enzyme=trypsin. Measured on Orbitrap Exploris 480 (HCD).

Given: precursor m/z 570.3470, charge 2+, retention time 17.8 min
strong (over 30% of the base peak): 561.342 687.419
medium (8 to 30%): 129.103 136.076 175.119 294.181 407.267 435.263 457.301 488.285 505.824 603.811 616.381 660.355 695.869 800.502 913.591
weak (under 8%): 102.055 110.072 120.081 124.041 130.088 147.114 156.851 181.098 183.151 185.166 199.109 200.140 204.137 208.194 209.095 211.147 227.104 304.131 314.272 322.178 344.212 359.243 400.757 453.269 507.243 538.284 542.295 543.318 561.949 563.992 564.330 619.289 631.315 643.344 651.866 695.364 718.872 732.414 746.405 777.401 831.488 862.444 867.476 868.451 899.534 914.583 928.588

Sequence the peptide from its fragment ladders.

Precursor neutral mass is 1138.679 Da (m/z 570.3470, charge state 2+).

y ladder, read from the C-terminal end, beginning with water plus a proton (19.018):
y1 175.119: +156.101 = R
y3 359.243: +184.124 = a gap, perhaps A + L/I
y4 488.285: +129.042 = E
y5 616.381: +128.096 = K
y6 687.419: +71.038 = A
y7 800.502: +113.083 = L/I
y8 913.591: +113.089 = L/I
From the final y ion to the full peptide (MH+): 226.10 = a gap, perhaps E + P

Start at 1.007 (a proton) and follow the b series from the N-terminus:
b2 227.104: +226.097 = a gap, perhaps E + P
b4 453.269: +226.165 = a gap consistent with L/I + L/I

Putting the steps together: <226.097>LLAKE<184.124>R. This is not a full sequence. Any L could be I.

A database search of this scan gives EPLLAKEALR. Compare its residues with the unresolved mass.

EP accounts for the 226.097 gap (calc. 226.095).
AL accounts for the 184.124 gap (calc. 184.121).
Its calculated mass is 1138.671 Da, and the precursor gives 1138.679.

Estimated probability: 99%
Annotation:
175.119,y1+ +R
359.243,y3+ +AL
488.285,y4+ +E
616.381,y5+ +K
687.419,y6+ +A
344.212,y6++
800.502,y7+ +L
400.757,y7++
913.591,y8+ +L
457.301,y8++
505.824,y9++ +P
227.104,b2+ +EP
453.269,b4+ +LL
209.095,b2-H2O+
322.178,b3-H2O+
435.263,b4-H2O+
102.055,a1+
199.109,a2+
561.342,precursor-H2O++
183.151,int(PL-CO)
200.140,int(AK)
211.147,int(PL)